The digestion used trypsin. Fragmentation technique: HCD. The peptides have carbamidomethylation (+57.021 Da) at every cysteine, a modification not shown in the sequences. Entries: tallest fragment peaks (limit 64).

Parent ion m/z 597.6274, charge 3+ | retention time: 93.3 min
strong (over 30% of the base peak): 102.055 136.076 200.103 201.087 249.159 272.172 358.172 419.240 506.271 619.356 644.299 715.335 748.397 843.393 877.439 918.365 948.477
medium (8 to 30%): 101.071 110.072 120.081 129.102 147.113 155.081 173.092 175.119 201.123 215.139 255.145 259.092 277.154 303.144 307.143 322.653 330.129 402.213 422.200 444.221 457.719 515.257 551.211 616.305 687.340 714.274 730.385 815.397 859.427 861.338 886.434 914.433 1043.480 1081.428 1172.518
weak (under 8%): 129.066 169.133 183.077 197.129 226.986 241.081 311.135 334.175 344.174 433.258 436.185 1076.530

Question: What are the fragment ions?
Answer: 175.12 y1 +R; 272.17 y2 +P; 419.24 y3 +F; 506.27 y4 +S; 619.36 y5 +L; 748.40 y6 +E; 877.44 y7 +E; 948.48 y8 +A; 1076.53 y9 +Q; 444.22 b4; 515.26 b5 +A; 644.30 b6 +E; 322.65 b6++; 715.34 b7 +A; 358.17 b7++; 843.39 b8 +Q; 422.20 b8++; 914.43 b9 +A; 457.72 b9++; 1043.48 b10 +E; 1172.52 b11 +E; 255.15 y2-NH3; 402.21 y3-NH3; 730.39 y6-H2O; 859.43 y7-H2O; 616.31 a6; 687.34 a7; 815.40 a8; 886.43 a9; 173.09 int(AE-CO); 183.08 int(AE-H2O); 200.10 int(AQ); 201.09 int(AE); 201.12 int(LS); 241.08 int(EE-H2O); 259.09 int(EE); 330.13 int(EAE); 101.07 Q immonium; 102.06 E immonium; 120.08 F immonium

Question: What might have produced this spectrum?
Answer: {"SRAEAEAQAEELSFPR": "high, 99%"}

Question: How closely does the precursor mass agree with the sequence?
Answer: Expected m/z 597.6271; deviation +0.5 ppm.

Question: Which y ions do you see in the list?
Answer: y1, y2, y3, y4, y5, y6, y7, y8 and y9.

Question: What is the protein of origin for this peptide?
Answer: Pyruvate carboxylase, mitochondrial (PC, P11498), residues 927 to 942.